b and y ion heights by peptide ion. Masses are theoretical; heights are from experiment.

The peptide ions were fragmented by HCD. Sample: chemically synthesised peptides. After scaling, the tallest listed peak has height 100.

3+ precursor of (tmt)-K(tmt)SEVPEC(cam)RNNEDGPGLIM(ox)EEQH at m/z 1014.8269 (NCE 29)
mz:156.077 int:26 = y1
mz:284.135 int:5 = y2
mz:402.255 int:1 = b3^2
mz:413.178 int:4 = y3
mz:451.789 int:3 = b4^2
mz:542.221 int:4 = y4
mz:587.428 int:3 = b1
mz:689.256 int:8 = y5
mz:802.340 int:4 = y6
mz:803.503 int:4 = b3
mz:836.946 int:3 = b10^2
mz:901.467 int:8 = b11^2
mz:902.571 int:4 = b4
mz:957.907 int:5 = y16^2
mz:958.980 int:100 = b12^2
mz:972.445 int:3 = y8
mz:987.491 int:15 = b13^2
mz:1064.528 int:3 = b15^2
mz:1070.955 int:4 = y18^2
mz:1121.070 int:11 = b16^2
mz:1126.520 int:27 = y10
mz:1128.667 int:4 = b6
mz:1177.612 int:14 = b17^2
mz:1241.547 int:3 = y11
mz:1251.130 int:3 = b18^2
mz:1315.651 int:5 = b19^2
mz:1444.202 int:16 = b21^2

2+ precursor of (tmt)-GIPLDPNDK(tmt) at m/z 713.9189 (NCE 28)
mz:287.192 int:13 = b1
mz:376.276 int:38 = y1
mz:400.276 int:76 = b2
mz:491.303 int:3 = y2
mz:497.328 int:1 = b3
mz:514.285 int:6 = y7^2
mz:570.827 int:1 = y8^2
mz:605.346 int:1 = y3
mz:610.413 int:5 = b4
mz:702.398 int:100 = y4
mz:725.440 int:78 = b5
mz:817.425 int:4 = y5
mz:1027.562 int:25 = y7
mz:1051.562 int:7 = b8

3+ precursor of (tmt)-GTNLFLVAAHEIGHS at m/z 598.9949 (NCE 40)
mz:243.109 int:11 = y2
mz:287.192 int:2 = b1
mz:300.130 int:10 = y3
mz:340.162 int:7 = y6^2
mz:375.680 int:3 = y7^2
mz:388.239 int:6 = b2
mz:411.199 int:4 = y8^2
mz:413.214 int:12 = y4
mz:460.733 int:2 = y9^2
mz:502.282 int:69 = b3
mz:542.257 int:7 = y5
mz:615.366 int:100 = b4
mz:627.364 int:4 = b10^2
mz:679.316 int:9 = y6
mz:691.885 int:4 = b11^2
mz:750.353 int:5 = y7
mz:762.435 int:62 = b5
mz:821.390 int:7 = y8
mz:875.519 int:25 = b6
mz:920.458 int:4 = y9
mz:974.587 int:4 = b7
mz:1033.542 int:2 = y10
mz:1045.624 int:3 = b8
mz:1116.661 int:4 = b9

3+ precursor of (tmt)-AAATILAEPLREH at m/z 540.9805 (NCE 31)
mz:156.077 int:6 = y1
mz:301.207 int:1 = b1
mz:326.182 int:34 = y5^2
mz:372.244 int:2 = b2
mz:390.704 int:2 = y6^2
mz:426.222 int:5 = y7^2
mz:441.220 int:3 = y3
mz:443.282 int:8 = b3
mz:482.764 int:6 = y8^2
mz:544.329 int:60 = b4
mz:554.305 int:5 = y4
mz:651.357 int:93 = y5
mz:657.413 int:100 = b5
mz:668.911 int:2 = b11^2
mz:733.432 int:6 = b12^2
mz:770.497 int:18 = b6
mz:780.400 int:24 = y6
mz:841.534 int:9 = b7
mz:851.437 int:40 = y7
mz:964.521 int:12 = y8
mz:970.577 int:5 = b8

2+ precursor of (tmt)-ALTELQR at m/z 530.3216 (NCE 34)
mz:175.119 int:71 = y1
mz:301.207 int:23 = b1
mz:303.178 int:6 = y2
mz:414.291 int:16 = b2
mz:416.262 int:31 = y3
mz:515.339 int:20 = b3
mz:545.304 int:6 = y4
mz:644.382 int:100 = b4
mz:646.352 int:17 = y5
mz:757.466 int:50 = b5
mz:759.436 int:23 = y6
mz:885.524 int:35 = b6

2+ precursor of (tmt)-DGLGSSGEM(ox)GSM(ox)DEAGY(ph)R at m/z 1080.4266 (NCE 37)
mz:175.119 int:38 = y1
mz:345.197 int:100 = b1
mz:402.219 int:37 = b2
mz:418.149 int:9 = y2
mz:475.170 int:18 = y3
mz:515.303 int:50 = b3
mz:546.207 int:56 = y4
mz:572.324 int:29 = b4
mz:659.356 int:26 = b5
mz:675.250 int:77 = y5
mz:746.388 int:25 = b6
mz:790.277 int:14 = y6
mz:803.410 int:13 = b7
mz:932.452 int:49 = b8
mz:1079.488 int:6 = b9
mz:1485.604 int:4 = b13